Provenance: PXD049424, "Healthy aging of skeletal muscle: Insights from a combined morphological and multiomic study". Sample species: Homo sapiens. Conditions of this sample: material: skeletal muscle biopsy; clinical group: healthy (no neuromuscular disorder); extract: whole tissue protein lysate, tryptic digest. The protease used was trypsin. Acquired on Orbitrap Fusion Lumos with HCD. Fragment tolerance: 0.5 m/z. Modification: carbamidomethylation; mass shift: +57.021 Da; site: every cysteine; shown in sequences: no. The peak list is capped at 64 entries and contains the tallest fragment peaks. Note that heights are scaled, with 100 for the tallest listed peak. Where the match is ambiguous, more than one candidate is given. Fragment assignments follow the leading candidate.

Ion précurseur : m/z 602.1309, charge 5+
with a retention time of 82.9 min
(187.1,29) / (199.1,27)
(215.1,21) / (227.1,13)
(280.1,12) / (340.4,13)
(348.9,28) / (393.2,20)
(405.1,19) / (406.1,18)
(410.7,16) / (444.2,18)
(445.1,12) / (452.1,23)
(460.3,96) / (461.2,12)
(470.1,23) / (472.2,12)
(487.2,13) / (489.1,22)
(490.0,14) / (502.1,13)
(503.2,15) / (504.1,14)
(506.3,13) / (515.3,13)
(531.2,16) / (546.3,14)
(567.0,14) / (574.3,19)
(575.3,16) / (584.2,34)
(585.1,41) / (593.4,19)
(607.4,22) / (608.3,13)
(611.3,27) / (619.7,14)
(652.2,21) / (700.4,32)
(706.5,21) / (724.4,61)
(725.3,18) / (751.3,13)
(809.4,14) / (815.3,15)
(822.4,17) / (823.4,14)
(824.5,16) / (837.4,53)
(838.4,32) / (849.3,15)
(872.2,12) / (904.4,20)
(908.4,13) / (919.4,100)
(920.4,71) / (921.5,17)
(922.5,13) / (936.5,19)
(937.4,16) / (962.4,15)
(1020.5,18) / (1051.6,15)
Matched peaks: y4 = 444.2, y5 = 515.3, y6 = 652.2, y7 = 751.3, y8 = 822.4, y9 = 919.4, y9(2+) = 460.3, y10 = 1020.5, y11(2+) = 584.2, b5 = 611.3, b6 = 724.4, b7 = 837.4, b8 = 936.5, a2 = 199.1, a7 = 809.4, b2 or y2-17 = 227.1, b6+i = 725.3, b7+i = 838.4
Proposed sequence: LLSHCLLVTLAAHLPAEFTPAVHASLD(-18.01)K (65%); else LLSHCLLVTLAAHLPAEFTPAVHAS(-18.01)LDK (20%)
Protein match: Hemoglobin subunit alpha (HBA1, P69905) | Residues: 101-128 | Organism: Homo sapiens | Observed mass: 3005.618 Da